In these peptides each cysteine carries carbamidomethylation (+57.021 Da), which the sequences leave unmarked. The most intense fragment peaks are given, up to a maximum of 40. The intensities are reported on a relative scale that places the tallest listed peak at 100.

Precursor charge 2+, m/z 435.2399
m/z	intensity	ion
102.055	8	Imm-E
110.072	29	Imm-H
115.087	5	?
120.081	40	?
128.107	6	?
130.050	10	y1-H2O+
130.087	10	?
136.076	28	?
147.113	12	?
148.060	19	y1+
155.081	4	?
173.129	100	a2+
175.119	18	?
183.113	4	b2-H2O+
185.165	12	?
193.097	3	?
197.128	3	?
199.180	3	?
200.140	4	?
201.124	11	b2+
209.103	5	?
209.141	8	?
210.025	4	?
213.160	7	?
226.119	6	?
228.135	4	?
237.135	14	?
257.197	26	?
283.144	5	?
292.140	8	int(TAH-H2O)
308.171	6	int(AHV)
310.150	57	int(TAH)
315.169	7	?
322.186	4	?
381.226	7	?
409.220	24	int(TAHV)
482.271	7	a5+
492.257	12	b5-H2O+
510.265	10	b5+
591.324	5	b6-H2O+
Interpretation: SLTAHVIE - 35%; or other - 65%

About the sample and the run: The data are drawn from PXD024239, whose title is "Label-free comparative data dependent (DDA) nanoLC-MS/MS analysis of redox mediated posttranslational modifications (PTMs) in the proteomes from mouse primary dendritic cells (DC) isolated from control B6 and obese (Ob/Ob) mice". Sample: Mus musculus. The digest was prepared with trypsin. Recorded on Q Exactive HF.